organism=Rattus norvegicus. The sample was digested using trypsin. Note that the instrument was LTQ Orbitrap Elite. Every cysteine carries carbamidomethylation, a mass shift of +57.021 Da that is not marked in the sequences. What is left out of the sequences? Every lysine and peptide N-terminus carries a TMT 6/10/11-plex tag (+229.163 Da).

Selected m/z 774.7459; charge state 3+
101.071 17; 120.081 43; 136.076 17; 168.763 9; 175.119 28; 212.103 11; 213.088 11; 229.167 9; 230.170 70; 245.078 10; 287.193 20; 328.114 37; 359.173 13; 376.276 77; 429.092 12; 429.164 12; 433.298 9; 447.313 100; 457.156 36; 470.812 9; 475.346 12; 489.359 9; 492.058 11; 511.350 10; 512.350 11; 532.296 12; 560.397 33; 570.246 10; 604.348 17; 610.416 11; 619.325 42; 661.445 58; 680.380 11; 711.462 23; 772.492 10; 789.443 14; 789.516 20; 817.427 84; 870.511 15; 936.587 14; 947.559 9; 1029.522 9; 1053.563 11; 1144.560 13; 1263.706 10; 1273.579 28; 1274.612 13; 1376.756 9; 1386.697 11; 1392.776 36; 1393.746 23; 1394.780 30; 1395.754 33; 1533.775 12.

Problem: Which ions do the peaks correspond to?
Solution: 376.276 [y1 +K]; 447.313 [y2 +A]; 560.397 [y3 +L]; 661.445 [y4 +T]; 789.516 [y5 +Q]; 532.296 [b3 +TSN]; 619.325 [b4 +S]; 817.427 [b6 +PT]; 1273.579 [b10]; 213.088 [int PD]; 245.078 [int DE]; 328.114 [int PDD]; 429.164 [int TPDD]; 457.156 [int PDDE]; 570.246 [int PDDEL]; 101.071 [imm Q]; 120.081 [imm F]; 230.170 [cleaved tag]

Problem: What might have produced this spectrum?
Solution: TSNSPTPDDELFQTLAK (confidence 0.99)

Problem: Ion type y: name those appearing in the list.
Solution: y1, y2, y3, y4 and y5.

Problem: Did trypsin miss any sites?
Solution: Count: 0.

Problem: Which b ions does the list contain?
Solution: b3, b4, b6 and b10.

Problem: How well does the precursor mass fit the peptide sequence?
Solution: m/z calculated: 774.7458. Resulting error: +0.1 ppm.